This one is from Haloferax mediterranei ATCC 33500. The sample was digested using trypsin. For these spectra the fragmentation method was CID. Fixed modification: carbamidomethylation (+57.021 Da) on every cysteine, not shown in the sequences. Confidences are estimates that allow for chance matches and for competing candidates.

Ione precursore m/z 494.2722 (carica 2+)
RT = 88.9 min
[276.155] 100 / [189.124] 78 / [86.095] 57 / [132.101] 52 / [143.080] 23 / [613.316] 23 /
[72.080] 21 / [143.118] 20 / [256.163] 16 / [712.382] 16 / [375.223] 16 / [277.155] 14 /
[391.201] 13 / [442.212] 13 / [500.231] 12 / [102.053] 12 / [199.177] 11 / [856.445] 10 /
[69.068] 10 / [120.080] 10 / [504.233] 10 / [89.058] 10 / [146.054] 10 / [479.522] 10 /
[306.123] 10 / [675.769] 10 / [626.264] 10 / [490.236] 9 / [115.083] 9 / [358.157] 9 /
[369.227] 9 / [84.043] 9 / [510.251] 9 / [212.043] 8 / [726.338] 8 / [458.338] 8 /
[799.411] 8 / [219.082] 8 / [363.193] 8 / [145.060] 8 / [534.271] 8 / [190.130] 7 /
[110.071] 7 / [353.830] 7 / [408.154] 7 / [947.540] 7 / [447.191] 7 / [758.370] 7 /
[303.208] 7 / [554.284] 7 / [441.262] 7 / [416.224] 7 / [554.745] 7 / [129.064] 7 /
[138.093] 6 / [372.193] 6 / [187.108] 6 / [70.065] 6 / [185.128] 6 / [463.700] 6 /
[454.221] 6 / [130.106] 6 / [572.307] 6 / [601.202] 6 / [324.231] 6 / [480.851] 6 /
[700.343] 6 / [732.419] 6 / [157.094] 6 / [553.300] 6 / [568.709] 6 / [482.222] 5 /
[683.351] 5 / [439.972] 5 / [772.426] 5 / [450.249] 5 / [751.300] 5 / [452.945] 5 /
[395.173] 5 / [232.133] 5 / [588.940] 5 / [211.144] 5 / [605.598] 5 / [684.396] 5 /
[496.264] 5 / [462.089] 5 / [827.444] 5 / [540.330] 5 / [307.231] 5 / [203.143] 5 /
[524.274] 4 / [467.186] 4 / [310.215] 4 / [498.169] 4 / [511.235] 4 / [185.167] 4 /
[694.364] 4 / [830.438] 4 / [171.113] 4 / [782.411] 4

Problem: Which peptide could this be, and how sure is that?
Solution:
1) AALEDLVSGL (99%)

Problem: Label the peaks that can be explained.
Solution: imm. V (72.080), imm. E-18 (84.043), imm. L/I (86.095), imm. E (102.053), y1 (132.101), b2 (143.080), int. SG (145.060), y2-18 (171.113), int. AL (185.128), int. VS (187.108), y2 (189.124), b3 (256.163), y3 (276.155), int. LED (358.157), y4 (375.223), b5-18 (482.222), b5 (500.231), b6 (613.316), b7-18 (694.364), b7 (712.382), b8 (799.411), y8-18 (827.444), b9 (856.445)

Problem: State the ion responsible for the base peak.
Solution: m/z 276.155: y3, the last 3 residues (SGL), charge 1+.

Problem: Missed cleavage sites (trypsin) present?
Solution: No, none.